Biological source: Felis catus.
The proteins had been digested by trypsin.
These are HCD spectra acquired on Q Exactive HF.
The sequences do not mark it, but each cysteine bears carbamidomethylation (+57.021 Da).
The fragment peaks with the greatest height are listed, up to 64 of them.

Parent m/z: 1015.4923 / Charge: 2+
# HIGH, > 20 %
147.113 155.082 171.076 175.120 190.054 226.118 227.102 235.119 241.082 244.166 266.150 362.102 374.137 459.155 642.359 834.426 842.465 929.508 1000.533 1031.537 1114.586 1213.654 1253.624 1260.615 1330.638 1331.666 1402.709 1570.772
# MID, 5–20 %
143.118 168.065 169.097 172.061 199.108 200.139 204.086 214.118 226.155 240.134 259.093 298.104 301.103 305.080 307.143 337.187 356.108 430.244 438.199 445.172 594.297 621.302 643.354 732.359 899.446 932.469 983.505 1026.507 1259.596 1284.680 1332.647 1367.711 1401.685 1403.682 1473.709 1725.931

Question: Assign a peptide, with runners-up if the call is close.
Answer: EENPEM(+15.99)AVNASSIPEQIR - 0.99

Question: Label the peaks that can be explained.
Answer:
- y1, 175.12
- b2-H2O, 241.08
- b2, 259.09
- b3-NH3, 356.11
- internal PEM(+15.99), 374.14
- y5, 642.36
- y7, 842.47
- y8, 929.51
- y9-NH3, 983.51
- y9, 1000.53
- y10, 1114.59
- y11, 1213.65
- y12, 1284.68

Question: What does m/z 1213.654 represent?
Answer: The annotation at m/z 1213.654 is y11, which stands for the last 11 residues (VNASSIPEQIR), charge 1+.